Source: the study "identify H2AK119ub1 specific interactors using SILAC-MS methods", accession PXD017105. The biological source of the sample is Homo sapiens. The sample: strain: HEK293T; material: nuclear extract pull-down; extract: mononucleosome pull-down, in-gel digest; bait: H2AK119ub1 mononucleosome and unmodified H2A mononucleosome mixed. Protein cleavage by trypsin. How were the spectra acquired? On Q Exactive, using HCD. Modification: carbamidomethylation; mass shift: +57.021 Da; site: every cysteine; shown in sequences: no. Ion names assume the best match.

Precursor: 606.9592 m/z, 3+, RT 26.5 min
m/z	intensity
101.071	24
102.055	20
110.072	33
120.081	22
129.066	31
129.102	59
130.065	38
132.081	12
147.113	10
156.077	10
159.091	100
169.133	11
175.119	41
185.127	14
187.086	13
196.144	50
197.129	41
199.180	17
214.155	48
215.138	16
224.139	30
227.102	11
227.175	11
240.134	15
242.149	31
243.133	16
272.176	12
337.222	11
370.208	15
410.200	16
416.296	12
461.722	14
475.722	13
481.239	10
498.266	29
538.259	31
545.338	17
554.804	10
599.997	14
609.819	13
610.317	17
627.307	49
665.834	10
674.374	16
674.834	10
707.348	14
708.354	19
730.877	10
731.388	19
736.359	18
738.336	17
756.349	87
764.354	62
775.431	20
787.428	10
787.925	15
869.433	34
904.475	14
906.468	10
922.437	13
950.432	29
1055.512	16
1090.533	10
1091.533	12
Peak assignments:
- 185.127: y1+ +R[Label:13C(6)15N(4)]
- 242.149: y2+ +G
- 370.208: y3+ +Q
- 498.266: y4+ +Q
- 627.307: y5+ +E
- 756.349: y6+ +E
- 869.433: y7+ +L
- 1055.512: y8+ +W
- 129.066: b2+ +AG
- 410.200: b4+ +DR[Label:13C(6)15N(4)]
- 538.259: b5+ +Q
- 764.354: b7+ +PE
- 950.432: b8+ +W
- 475.722: b8++
- 224.139: y2-H2O+
- 481.239: y4-NH3+
- 738.336: y6-H2O+
- 101.071: a2+
- 736.359: a7+
- 922.437: a8+
- 215.138: int LE-CO
- 227.102: int PE
- 243.133: int LE
- 102.055: immonium E
- 159.091: immonium W
Potential peptides:
1. AGDR[Label:13C(6)15N(4)]QPEWLEEQQGR[Label:13C(6)15N(4)]: 99%
Modified residues: a heavy SILAC label on R4 and a heavy SILAC label on R15 | Chemical formula: C63[13C]12H115N17[15N]8O27 | Theoretical neutral mass: 1817.8560 Da | Mass error: -0.1 ppm | Share of listed intensity explained: 50% | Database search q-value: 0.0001 | Taxon: Homo sapiens | Precursor neutral mass: 1817.856 Da | Order taken from the database: A1-G2, D3-R4, P6-E7